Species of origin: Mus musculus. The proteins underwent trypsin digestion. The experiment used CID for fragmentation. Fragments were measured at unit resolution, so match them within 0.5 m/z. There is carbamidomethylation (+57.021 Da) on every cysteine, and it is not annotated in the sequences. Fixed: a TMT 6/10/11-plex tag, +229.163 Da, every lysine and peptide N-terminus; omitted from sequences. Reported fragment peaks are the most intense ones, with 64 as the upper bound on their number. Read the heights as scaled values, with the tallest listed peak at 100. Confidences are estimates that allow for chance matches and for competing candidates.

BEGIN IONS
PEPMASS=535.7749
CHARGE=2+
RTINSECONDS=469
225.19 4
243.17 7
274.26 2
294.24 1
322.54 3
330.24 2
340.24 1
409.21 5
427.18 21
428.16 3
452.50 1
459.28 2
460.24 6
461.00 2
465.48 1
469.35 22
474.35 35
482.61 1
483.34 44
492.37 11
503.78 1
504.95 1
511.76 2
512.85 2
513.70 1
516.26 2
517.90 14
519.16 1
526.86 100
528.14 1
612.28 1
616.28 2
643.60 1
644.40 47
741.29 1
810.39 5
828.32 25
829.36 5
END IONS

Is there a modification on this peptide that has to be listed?
No, there is none to report.

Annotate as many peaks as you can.
526.86 parent-H2O++, 644.40 b4, 483.34 b7++, 828.32 b6, 427.18 y4, 243.17 y2, 810.39 b6-H2O, 409.21 y4-H2O, 829.36 b6 M+1, 225.19 y2-H2O, 428.16 y4 M+1, 516.26 b3

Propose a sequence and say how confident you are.
1. TQGQPSHS	firm